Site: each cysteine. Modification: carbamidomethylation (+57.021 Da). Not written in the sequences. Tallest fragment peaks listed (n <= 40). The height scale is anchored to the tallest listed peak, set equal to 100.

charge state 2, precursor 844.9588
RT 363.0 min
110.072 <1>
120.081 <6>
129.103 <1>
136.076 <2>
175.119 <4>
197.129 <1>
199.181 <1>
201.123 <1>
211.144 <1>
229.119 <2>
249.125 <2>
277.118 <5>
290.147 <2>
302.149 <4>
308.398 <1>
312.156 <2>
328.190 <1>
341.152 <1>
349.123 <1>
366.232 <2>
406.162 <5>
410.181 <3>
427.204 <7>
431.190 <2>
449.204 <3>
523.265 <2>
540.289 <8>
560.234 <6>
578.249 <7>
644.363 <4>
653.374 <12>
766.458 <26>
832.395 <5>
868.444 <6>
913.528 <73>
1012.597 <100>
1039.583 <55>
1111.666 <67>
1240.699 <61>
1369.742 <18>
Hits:
1. ATFEEVVFLLLHDR | 0.99
Monoisotopic mass: 1687.8934 Da; Matched intensity: 83%; Bond coverage: 11 of 13; Order not shown by the fragments: A1-F3
Explained peaks:
175.119 y1 +R
290.147 y2 +D
427.204 y3 +H
540.289 y4 +L
653.374 y5 +L
766.458 y6 +L
913.528 y7 +F
1012.597 y8 +V
1111.666 y9 +V
1240.699 y10 +E
1369.742 y11 +E
449.204 b4
578.249 b5 +E
410.181 y3-NH3
523.265 y4-NH3
302.149 b3-H2O
431.190 b4-H2O
560.234 b5-H2O
201.123 internal-EV-CO
229.119 internal-EV
249.125 internal-TF
277.118 internal-FE
328.190 internal-EVV
406.162 internal-FEE
110.072 imm(H)
120.081 imm(F)

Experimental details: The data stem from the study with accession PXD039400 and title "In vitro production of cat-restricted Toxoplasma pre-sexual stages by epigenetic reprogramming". Organisms in this study: Homo sapiens and Toxoplasma gondii RH. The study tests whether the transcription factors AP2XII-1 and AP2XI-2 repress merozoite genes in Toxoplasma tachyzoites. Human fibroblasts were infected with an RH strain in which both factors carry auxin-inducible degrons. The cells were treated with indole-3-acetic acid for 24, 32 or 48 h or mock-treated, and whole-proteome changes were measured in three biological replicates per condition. Digestion of the proteins employed trypsin. The measurements were made on Q Exactive HF.